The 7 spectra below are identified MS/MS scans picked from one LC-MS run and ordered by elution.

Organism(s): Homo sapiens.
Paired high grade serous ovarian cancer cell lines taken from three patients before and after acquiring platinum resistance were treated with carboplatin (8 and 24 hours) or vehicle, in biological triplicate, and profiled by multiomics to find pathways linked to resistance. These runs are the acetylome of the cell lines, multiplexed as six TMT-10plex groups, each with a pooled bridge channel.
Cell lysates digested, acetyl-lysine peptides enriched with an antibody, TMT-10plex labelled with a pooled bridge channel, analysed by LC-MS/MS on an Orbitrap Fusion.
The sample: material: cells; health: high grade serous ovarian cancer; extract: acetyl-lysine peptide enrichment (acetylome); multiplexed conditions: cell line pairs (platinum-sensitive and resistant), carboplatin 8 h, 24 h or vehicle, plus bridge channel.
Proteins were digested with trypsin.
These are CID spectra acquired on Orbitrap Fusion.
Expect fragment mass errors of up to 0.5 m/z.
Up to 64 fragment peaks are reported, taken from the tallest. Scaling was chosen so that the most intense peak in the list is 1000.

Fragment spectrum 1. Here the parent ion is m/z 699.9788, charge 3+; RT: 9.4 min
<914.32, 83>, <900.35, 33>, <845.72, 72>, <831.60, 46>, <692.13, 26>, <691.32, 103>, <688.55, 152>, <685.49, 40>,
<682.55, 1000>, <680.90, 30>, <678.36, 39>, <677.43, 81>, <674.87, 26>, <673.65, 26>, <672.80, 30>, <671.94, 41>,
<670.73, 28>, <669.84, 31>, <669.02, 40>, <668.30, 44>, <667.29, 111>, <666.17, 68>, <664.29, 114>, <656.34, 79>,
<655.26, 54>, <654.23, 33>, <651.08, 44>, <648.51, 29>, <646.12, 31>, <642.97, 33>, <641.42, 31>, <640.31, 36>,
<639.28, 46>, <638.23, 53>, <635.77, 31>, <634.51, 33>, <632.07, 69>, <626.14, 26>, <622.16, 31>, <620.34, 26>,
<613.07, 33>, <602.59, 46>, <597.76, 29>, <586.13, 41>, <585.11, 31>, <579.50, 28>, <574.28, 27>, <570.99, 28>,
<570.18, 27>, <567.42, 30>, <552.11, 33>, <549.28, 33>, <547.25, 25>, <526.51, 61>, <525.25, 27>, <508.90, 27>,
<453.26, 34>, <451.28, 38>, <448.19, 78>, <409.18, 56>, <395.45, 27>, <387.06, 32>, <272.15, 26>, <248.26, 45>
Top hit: [+229.1629]-HYNGEAYEDDEHHPR
Match confidence: highly likely
Monoisotopic mass: 2096.9139 Da
Error: +0.3 ppm
Intensity explained: 4%
Bond coverage: 2 of 14
Protein match: DnaJ homolog subfamily A member 1 (DNAJA1, P31689)
Fragment assignments:
<914.32, 83> b13++, <900.35, 33> ?, <845.72, 72> ?, <831.60, 46> ?, <692.13, 26> ?, <691.32, 103> ?, <688.55, 152> ?, <685.49, 40> ?,
<682.55, 1000> ?, <680.90, 30> ?, <678.36, 39> ?, <677.43, 81> ?, <674.87, 26> ?, <673.65, 26> ?, <672.80, 30> ?, <671.94, 41> ?,
<670.73, 28> ?, <669.84, 31> ?, <669.02, 40> ?, <668.30, 44> ?, <667.29, 111> ?, <666.17, 68> ?, <664.29, 114> ?, <656.34, 79> ?,
<655.26, 54> ?, <654.23, 33> ?, <651.08, 44> ?, <648.51, 29> ?, <646.12, 31> ?, <642.97, 33> ?, <641.42, 31> ?, <640.31, 36> ?,
<639.28, 46> ?, <638.23, 53> ?, <635.77, 31> ?, <634.51, 33> ?, <632.07, 69> ?, <626.14, 26> ?, <622.16, 31> ?, <620.34, 26> ?,
<613.07, 33> ?, <602.59, 46> ?, <597.76, 29> ?, <586.13, 41> ?, <585.11, 31> ?, <579.50, 28> ?, <574.28, 27> ?, <570.99, 28> ?,
<570.18, 27> ?, <567.42, 30> ?, <552.11, 33> ?, <549.28, 33> ?, <547.25, 25> ?, <526.51, 61> ?, <525.25, 27> ?, <508.90, 27> ?,
<453.26, 34> ?, <451.28, 38> ?, <448.19, 78> ?, <409.18, 56> y3, <395.45, 27> ?, <387.06, 32> ?, <272.15, 26> y2, <248.26, 45> ?

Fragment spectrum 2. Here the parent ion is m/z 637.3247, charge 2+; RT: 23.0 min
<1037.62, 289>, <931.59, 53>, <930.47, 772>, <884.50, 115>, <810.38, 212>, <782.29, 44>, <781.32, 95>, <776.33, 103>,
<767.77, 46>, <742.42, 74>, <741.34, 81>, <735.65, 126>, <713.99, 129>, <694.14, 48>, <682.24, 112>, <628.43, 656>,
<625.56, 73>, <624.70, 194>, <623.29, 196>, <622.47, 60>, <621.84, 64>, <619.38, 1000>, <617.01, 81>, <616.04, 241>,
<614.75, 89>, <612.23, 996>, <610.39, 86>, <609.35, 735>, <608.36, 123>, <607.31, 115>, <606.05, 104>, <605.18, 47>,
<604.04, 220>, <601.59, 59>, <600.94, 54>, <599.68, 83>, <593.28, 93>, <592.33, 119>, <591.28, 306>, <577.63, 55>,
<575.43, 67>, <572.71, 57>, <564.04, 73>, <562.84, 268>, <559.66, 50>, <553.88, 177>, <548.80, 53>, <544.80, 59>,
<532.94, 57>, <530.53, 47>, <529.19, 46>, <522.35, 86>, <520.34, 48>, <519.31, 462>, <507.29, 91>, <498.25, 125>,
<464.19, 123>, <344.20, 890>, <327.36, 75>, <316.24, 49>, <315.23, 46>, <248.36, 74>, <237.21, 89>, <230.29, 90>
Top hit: [+229.1629]-NPGPSQGK[+42.0106]SM
Match confidence: almost certain
Monoisotopic mass: 1272.6335 Da
Error: +1.0 ppm
Intensity explained: 37%
Bond coverage: 6 of 9
Protein match: Transcriptional regulator ATRX (ATRX, P46100)
Fragment assignments:
<1037.62, 289> b8, <931.59, 53> y9 isotope, <930.47, 772> y9, <884.50, 115> ?, <810.38, 212> b6, <782.29, 44> ?, <781.32, 95> ?, <776.33, 103> y7,
<767.77, 46> ?, <742.42, 74> ?, <741.34, 81> ?, <735.65, 126> ?, <713.99, 129> ?, <694.14, 48> ?, <682.24, 112> b5, <628.43, 656> parent-H2O++,
<625.56, 73> ?, <624.70, 194> ?, <623.29, 196> ?, <622.47, 60> ?, <621.84, 64> ?, <619.38, 1000> ?, <617.01, 81> ?, <616.04, 241> ?,
<614.75, 89> ?, <612.23, 996> ?, <610.39, 86> ?, <609.35, 735> ?, <608.36, 123> ?, <607.31, 115> ?, <606.05, 104> ?, <605.18, 47> ?,
<604.04, 220> ?, <601.59, 59> ?, <600.94, 54> ?, <599.68, 83> ?, <593.28, 93> ?, <592.33, 119> ?, <591.28, 306> ?, <577.63, 55> ?,
<575.43, 67> ?, <572.71, 57> ?, <564.04, 73> ?, <562.84, 268> b9++, <559.66, 50> ?, <553.88, 177> ?, <548.80, 53> ?, <544.80, 59> ?,
<532.94, 57> ?, <530.53, 47> ?, <529.19, 46> ?, <522.35, 86> ?, <520.34, 48> ?, <519.31, 462> b8++, <507.29, 91> ?, <498.25, 125> b3,
<464.19, 123> y4, <344.20, 890> b1, <327.36, 75> ?, <316.24, 49> a1, <315.23, 46> ?, <248.36, 74> ?, <237.21, 89> y2, <230.29, 90> ?

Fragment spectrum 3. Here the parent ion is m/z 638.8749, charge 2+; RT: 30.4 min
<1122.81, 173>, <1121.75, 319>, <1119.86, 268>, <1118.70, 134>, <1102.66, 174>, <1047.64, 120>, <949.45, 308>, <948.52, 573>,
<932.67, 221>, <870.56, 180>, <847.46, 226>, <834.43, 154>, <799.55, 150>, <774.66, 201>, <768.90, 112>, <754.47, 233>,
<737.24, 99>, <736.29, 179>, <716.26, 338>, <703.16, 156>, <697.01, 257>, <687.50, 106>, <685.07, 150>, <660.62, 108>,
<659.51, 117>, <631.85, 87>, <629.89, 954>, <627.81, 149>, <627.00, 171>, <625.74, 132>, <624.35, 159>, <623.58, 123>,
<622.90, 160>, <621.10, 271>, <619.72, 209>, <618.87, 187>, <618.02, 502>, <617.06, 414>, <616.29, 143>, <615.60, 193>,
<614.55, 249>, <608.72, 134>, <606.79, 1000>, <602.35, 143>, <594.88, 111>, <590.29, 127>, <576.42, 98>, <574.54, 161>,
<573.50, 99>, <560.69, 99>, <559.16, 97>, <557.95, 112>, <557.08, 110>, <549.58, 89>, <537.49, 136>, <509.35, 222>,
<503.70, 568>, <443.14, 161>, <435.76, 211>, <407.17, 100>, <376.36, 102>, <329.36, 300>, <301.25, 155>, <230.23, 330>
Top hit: [+229.1629]-VTGSLSSAK[+42.0106]R
Match confidence: almost certain
Monoisotopic mass: 1275.7350 Da
Error: +0.2 ppm
Intensity explained: 29%
Bond coverage: 7 of 9
Protein match: Flap endonuclease 1 (FEN1, P39748)
Fragment assignments:
<1122.81, 173> ?, <1121.75, 319> ?, <1119.86, 268> ?, <1118.70, 134> ?, <1102.66, 174> b9, <1047.64, 120> ?, <949.45, 308> y9 isotope, <948.52, 573> y9,
<932.67, 221> b8, <870.56, 180> ?, <847.46, 226> y8, <834.43, 154> ?, <799.55, 150> ?, <774.66, 201> b6, <768.90, 112> ?, <754.47, 233> ?,
<737.24, 99> ?, <736.29, 179> ?, <716.26, 338> ?, <703.16, 156> ?, <697.01, 257> ?, <687.50, 106> b5, <685.07, 150> ?, <660.62, 108> ?,
<659.51, 117> ?, <631.85, 87> ?, <629.89, 954> parent-H2O++, <627.81, 149> ?, <627.00, 171> ?, <625.74, 132> ?, <624.35, 159> ?, <623.58, 123> ?,
<622.90, 160> ?, <621.10, 271> ?, <619.72, 209> ?, <618.87, 187> ?, <618.02, 502> ?, <617.06, 414> ?, <616.29, 143> ?, <615.60, 193> ?,
<614.55, 249> ?, <608.72, 134> ?, <606.79, 1000> ?, <602.35, 143> ?, <594.88, 111> ?, <590.29, 127> y5, <576.42, 98> ?, <574.54, 161> b4,
<573.50, 99> ?, <560.69, 99> ?, <559.16, 97> ?, <557.95, 112> ?, <557.08, 110> ?, <549.58, 89> ?, <537.49, 136> ?, <509.35, 222> ?,
<503.70, 568> y4, <443.14, 161> ?, <435.76, 211> ?, <407.17, 100> ?, <376.36, 102> ?, <329.36, 300> b1, <301.25, 155> a1, <230.23, 330> ?

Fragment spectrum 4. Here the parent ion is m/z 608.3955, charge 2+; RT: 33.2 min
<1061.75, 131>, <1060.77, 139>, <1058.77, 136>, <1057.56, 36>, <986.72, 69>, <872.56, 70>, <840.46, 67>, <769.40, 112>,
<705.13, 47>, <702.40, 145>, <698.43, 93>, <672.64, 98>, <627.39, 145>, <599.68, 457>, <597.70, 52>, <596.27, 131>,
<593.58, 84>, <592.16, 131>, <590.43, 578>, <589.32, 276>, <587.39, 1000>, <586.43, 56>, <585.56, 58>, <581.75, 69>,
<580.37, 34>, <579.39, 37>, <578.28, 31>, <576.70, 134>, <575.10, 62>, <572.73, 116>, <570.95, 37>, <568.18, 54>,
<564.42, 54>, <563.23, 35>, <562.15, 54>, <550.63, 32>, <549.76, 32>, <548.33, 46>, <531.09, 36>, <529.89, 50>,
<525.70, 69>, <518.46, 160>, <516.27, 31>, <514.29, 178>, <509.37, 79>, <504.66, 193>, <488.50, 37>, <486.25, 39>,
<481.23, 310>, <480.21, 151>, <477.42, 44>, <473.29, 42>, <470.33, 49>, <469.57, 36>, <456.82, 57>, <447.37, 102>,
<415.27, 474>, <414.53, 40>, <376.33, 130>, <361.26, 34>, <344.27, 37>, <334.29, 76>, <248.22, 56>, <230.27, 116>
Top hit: [+229.1629]-NK[+42.0106]LAAAK[+229.1629]
Match confidence: highly likely
Next best: [+229.1629]-NK[+42.0106]IAAAK[+229.1629] - less likely
Leucine and isoleucine cannot be told apart here.
Monoisotopic mass: 1214.7753 Da
Error: +1.0 ppm
Intensity explained: 27%
Bond coverage: 6 of 6
Fragment assignments, taking the likeliest candidate:
<1061.75, 131> ?, <1060.77, 139> ?, <1058.77, 136> ?, <1057.56, 36> ?, <986.72, 69> ?, <872.56, 70> y6, <840.46, 67> b6, <769.40, 112> b5,
<705.13, 47> ?, <702.40, 145> y5, <698.43, 93> b4, <672.64, 98> ?, <627.39, 145> b3, <599.68, 457> parent-H2O++, <597.70, 52> ?, <596.27, 131> ?,
<593.58, 84> ?, <592.16, 131> ?, <590.43, 578> ?, <589.32, 276> y4, <587.39, 1000> ?, <586.43, 56> ?, <585.56, 58> ?, <581.75, 69> ?,
<580.37, 34> ?, <579.39, 37> ?, <578.28, 31> ?, <576.70, 134> ?, <575.10, 62> ?, <572.73, 116> ?, <570.95, 37> ?, <568.18, 54> ?,
<564.42, 54> ?, <563.23, 35> ?, <562.15, 54> ?, <550.63, 32> ?, <549.76, 32> ?, <548.33, 46> ?, <531.09, 36> ?, <529.89, 50> ?,
<525.70, 69> ?, <518.46, 160> y3, <516.27, 31> ?, <514.29, 178> b2, <509.37, 79> ?, <504.66, 193> ?, <488.50, 37> ?, <486.25, 39> a2,
<481.23, 310> ?, <480.21, 151> ?, <477.42, 44> ?, <473.29, 42> ?, <470.33, 49> ?, <469.57, 36> ?, <456.82, 57> ?, <447.37, 102> y2,
<415.27, 474> ?, <414.53, 40> ?, <376.33, 130> y1, <361.26, 34> ?, <344.27, 37> b1, <334.29, 76> ?, <248.22, 56> ?, <230.27, 116> ?

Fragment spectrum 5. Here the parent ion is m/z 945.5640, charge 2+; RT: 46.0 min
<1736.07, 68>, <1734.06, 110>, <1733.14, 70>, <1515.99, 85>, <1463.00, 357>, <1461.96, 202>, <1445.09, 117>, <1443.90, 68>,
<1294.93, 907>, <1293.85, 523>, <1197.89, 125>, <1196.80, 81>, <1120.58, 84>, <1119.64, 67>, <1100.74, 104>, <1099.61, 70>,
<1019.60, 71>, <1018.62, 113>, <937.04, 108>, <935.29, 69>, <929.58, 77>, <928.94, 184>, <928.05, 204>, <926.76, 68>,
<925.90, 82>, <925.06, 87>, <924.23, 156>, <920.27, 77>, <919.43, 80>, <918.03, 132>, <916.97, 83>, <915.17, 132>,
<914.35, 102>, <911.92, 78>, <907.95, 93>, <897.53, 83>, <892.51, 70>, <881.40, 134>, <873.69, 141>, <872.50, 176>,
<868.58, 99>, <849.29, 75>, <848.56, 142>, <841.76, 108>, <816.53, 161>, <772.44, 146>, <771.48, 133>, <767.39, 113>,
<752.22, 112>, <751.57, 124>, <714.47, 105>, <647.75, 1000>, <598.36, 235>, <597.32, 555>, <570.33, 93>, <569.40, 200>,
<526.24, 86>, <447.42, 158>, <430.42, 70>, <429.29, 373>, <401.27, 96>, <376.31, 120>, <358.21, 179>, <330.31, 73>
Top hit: [+229.1629]-GAAPAPPGK[+42.0106]TGPAVAK[+229.1629]
Match confidence: almost certain
Monoisotopic mass: 1889.1140 Da
Error: -0.3 ppm
Intensity explained: 48%
Bond coverage: 12 of 15
Protein match: Treacle protein (TCOF1, Q13428)
Fragment assignments:
<1736.07, 68> ?, <1734.06, 110> ?, <1733.14, 70> ?, <1515.99, 85> y14-NH3, <1463.00, 357> ?, <1461.96, 202> y13, <1445.09, 117> ?, <1443.90, 68> ?,
<1294.93, 907> ?, <1293.85, 523> y11, <1197.89, 125> ?, <1196.80, 81> y10, <1120.58, 84> ?, <1119.64, 67> b10, <1100.74, 104> ?, <1099.61, 70> y9,
<1019.60, 71> b9 isotope, <1018.62, 113> b9, <937.04, 108> ?, <935.29, 69> ?, <929.58, 77> ?, <928.94, 184> ?, <928.05, 204> ?, <926.76, 68> ?,
<925.90, 82> ?, <925.06, 87> ?, <924.23, 156> ?, <920.27, 77> ?, <919.43, 80> ?, <918.03, 132> ?, <916.97, 83> ?, <915.17, 132> ?,
<914.35, 102> ?, <911.92, 78> ?, <907.95, 93> ?, <897.53, 83> ?, <892.51, 70> ?, <881.40, 134> ?, <873.69, 141> ?, <872.50, 176> y7,
<868.58, 99> ?, <849.29, 75> ?, <848.56, 142> b8, <841.76, 108> ?, <816.53, 161> ?, <772.44, 146> ?, <771.48, 133> y6, <767.39, 113> ?,
<752.22, 112> ?, <751.57, 124> ?, <714.47, 105> y5, <647.75, 1000> y11++, <598.36, 235> b5 isotope, <597.32, 555> b5, <570.33, 93> ?, <569.40, 200> a5,
<526.24, 86> b4, <447.42, 158> y2, <430.42, 70> ?, <429.29, 373> b3, <401.27, 96> a3, <376.31, 120> y1, <358.21, 179> b2, <330.31, 73> a2

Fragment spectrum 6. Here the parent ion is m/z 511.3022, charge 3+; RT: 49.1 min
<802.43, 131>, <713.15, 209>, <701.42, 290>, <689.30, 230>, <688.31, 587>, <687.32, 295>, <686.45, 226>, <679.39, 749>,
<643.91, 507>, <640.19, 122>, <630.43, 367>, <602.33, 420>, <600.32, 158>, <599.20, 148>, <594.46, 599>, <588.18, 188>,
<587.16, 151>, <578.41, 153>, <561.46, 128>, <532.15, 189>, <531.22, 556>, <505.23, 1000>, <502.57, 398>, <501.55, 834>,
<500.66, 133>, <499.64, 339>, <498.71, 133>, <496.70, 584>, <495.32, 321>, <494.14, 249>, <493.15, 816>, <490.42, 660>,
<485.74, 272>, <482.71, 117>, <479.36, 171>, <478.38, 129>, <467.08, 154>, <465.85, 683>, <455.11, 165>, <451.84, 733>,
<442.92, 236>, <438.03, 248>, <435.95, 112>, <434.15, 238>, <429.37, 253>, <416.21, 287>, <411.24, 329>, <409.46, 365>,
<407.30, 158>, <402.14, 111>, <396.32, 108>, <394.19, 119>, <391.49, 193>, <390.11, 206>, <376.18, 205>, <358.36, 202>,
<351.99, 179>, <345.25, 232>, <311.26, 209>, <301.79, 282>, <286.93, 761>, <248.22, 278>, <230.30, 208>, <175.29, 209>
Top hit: [+229.1629]-RSSGLTAVWVAR
Match confidence: almost certain
Monoisotopic mass: 1530.8834 Da
Error: +0.9 ppm
Intensity explained: 31%
Bond coverage: 7 of 11
Protein match: Coatomer subunit alpha (COPA, P53621)
Fragment assignments:
<802.43, 131> y7, <713.15, 209> ?, <701.42, 290> y6, <689.30, 230> ?, <688.31, 587> ?, <687.32, 295> ?, <686.45, 226> ?, <679.39, 749> b11++,
<643.91, 507> b10++, <640.19, 122> ?, <630.43, 367> y5, <602.33, 420> ?, <600.32, 158> b4-NH3, <599.20, 148> ?, <594.46, 599> b9++, <588.18, 188> ?,
<587.16, 151> ?, <578.41, 153> ?, <561.46, 128> ?, <532.15, 189> y4 isotope, <531.22, 556> y4, <505.23, 1000> ?, <502.57, 398> ?, <501.55, 834> b8++,
<500.66, 133> ?, <499.64, 339> ?, <498.71, 133> ?, <496.70, 584> ?, <495.32, 321> ?, <494.14, 249> ?, <493.15, 816> ?, <490.42, 660> ?,
<485.74, 272> ?, <482.71, 117> ?, <479.36, 171> ?, <478.38, 129> ?, <467.08, 154> ?, <465.85, 683> ?, <455.11, 165> ?, <451.84, 733> b7++,
<442.92, 236> ?, <438.03, 248> ?, <435.95, 112> ?, <434.15, 238> ?, <429.37, 253> ?, <416.21, 287> b6++, <411.24, 329> ?, <409.46, 365> ?,
<407.30, 158> ?, <402.14, 111> y7++, <396.32, 108> ?, <394.19, 119> ?, <391.49, 193> ?, <390.11, 206> ?, <376.18, 205> ?, <358.36, 202> a1,
<351.99, 179> ?, <345.25, 232> y3, <311.26, 209> ?, <301.79, 282> ?, <286.93, 761> ?, <248.22, 278> ?, <230.30, 208> ?, <175.29, 209> y1

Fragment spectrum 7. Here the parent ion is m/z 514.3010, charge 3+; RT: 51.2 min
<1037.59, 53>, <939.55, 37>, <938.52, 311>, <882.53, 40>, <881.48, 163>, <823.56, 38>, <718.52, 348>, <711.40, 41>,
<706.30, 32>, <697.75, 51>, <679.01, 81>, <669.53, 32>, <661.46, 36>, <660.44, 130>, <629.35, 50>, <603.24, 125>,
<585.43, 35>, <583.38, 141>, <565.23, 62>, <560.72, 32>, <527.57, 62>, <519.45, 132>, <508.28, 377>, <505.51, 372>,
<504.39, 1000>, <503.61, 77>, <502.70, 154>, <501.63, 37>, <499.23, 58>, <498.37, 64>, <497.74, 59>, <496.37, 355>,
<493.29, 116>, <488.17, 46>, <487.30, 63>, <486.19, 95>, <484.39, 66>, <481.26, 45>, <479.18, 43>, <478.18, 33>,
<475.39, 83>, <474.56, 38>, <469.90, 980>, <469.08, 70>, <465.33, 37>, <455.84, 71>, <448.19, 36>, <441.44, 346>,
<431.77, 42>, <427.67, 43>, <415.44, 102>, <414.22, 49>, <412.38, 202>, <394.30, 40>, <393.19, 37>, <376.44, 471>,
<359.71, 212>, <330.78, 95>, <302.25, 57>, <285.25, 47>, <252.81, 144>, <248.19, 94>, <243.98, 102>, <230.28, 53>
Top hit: [+229.1629]-GFGGK[+42.0106]YGVQK[+229.1629]
Match confidence: almost certain
Monoisotopic mass: 1539.8815 Da
Error: -0.2 ppm
Intensity explained: 67%
Bond coverage: 5 of 9
Protein match: Src substrate cortactin (CTTN, Q14247)
Fragment assignments:
<1037.59, 53> b8, <939.55, 37> b7 isotope, <938.52, 311> b7, <882.53, 40> b6 isotope, <881.48, 163> b6, <823.56, 38> y5, <718.52, 348> b5, <711.40, 41> ?,
<706.30, 32> ?, <697.75, 51> ?, <679.01, 81> ?, <669.53, 32> ?, <661.46, 36> y4 isotope, <660.44, 130> y4, <629.35, 50> ?, <603.24, 125> ?,
<585.43, 35> y3-H2O, <583.38, 141> b9++, <565.23, 62> ?, <560.72, 32> ?, <527.57, 62> ?, <519.45, 132> b8++, <508.28, 377> parent-H2O+++, <505.51, 372> y2 isotope,
<504.39, 1000> y2, <503.61, 77> ?, <502.70, 154> ?, <501.63, 37> ?, <499.23, 58> ?, <498.37, 64> ?, <497.74, 59> ?, <496.37, 355> ?,
<493.29, 116> ?, <488.17, 46> ?, <487.30, 63> ?, <486.19, 95> ?, <484.39, 66> ?, <481.26, 45> ?, <479.18, 43> ?, <478.18, 33> ?,
<475.39, 83> ?, <474.56, 38> ?, <469.90, 980> b7++, <469.08, 70> ?, <465.33, 37> ?, <455.84, 71> ?, <448.19, 36> ?, <441.44, 346> b6++,
<431.77, 42> ?, <427.67, 43> ?, <415.44, 102> ?, <414.22, 49> ?, <412.38, 202> y5++, <394.30, 40> ?, <393.19, 37> ?, <376.44, 471> y1,
<359.71, 212> b5++, <330.78, 95> y4++, <302.25, 57> y3++, <285.25, 47> ?, <252.81, 144> y2++, <248.19, 94> ?, <243.98, 102> ?, <230.28, 53> ?